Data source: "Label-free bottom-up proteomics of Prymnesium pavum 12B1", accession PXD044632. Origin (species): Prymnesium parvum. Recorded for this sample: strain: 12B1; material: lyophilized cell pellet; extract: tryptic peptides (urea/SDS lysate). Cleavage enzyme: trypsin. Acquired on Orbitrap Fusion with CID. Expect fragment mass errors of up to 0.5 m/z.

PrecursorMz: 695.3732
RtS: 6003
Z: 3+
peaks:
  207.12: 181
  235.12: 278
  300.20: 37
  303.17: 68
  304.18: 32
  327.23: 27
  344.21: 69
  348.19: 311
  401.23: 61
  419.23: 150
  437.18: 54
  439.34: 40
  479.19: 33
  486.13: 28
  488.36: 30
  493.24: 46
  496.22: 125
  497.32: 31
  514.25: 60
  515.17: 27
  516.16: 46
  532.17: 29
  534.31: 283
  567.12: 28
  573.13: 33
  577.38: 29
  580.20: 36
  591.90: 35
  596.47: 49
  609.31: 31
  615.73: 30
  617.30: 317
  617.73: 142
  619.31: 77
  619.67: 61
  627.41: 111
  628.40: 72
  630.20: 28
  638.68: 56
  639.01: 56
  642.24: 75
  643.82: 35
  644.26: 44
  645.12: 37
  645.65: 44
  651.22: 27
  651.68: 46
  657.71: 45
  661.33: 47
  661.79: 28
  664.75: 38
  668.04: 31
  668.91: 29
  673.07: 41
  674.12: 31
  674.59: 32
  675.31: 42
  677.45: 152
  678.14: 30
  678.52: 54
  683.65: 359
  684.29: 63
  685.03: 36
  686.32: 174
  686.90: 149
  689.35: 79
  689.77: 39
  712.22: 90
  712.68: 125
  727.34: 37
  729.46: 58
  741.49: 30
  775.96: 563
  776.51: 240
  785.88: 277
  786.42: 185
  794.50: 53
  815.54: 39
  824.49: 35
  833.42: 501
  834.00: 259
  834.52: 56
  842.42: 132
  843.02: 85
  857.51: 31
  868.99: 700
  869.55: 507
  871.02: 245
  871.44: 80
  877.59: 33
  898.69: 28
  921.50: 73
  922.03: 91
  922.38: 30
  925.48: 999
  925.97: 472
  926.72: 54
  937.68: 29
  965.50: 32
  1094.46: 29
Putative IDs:
1. SFLADPANDYLPGPLPLKR (0.99)
Modifications: none | Molecular formula: C97H150N24O27 | Bonds covered: 8 of 18 | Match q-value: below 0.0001 | Protein match: DJ-1/PfpI domain-containing protein (AB1Y20_009498, A0AB34K580) | Location: 197-215 | Precursor neutral mass: 2083.098 Da | Order not shown by the fragments: S1-F2, P6-Y10, P12-L15, P16-L17, K18-R19
Matched peaks: 303.17 y2+ | 877.59 y8+ | 775.96 y14++ | 833.42 y15++ | 868.99 y16++ | 925.48 y17++ | 617.30 y17+++ | 235.12 b2+ | 348.19 b3+ | 419.23 b4+ | 534.31 b5+ | 1094.46 b10+ | 786.42 b15++ | 207.12 a2+ | 496.22 y9++ or y4-NH3+